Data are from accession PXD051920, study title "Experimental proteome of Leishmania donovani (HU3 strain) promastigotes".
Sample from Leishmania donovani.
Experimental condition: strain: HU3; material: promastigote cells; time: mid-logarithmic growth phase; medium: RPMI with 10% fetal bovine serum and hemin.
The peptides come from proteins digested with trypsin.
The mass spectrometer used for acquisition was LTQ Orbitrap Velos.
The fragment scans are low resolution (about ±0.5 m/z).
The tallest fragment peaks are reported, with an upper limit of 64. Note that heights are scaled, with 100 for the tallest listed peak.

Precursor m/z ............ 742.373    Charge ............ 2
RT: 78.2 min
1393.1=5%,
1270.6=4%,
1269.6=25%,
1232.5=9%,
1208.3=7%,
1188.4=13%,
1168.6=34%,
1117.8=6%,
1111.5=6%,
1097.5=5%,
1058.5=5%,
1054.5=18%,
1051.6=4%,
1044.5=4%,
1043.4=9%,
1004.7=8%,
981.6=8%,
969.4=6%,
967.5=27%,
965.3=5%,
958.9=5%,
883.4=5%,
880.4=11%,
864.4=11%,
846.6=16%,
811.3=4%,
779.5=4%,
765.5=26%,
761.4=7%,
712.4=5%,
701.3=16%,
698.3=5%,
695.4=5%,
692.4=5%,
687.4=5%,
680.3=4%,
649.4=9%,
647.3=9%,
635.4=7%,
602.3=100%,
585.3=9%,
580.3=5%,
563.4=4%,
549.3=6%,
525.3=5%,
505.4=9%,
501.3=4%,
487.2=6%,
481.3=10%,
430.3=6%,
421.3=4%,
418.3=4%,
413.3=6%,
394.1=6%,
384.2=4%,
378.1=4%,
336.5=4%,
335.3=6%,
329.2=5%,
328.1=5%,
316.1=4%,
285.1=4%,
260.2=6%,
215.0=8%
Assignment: TLTGGSSDYPGSTLK
P(correct): 99%
Chemical formula: C63H102N16O25; Calculated monoisotopic mass: 1482.7202 Da; Share of listed intensity explained: 53%; Bonds covered: 10 of 14; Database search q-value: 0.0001; Neutral mass: 1482.731 Da
Assigned peaks:
mz,ion
215.0,b2
260.2,y2
316.1,b3
487.2,y5-H2O
505.4,y5
602.3,y6
635.4,y13^2
701.3,b8-H2O
765.5,y7
864.4,b9-H2O
880.4,y8
967.5,y9
1054.5,y10
1111.5,y11
1168.6,y12
1269.6,y13
1270.6,y13 iso1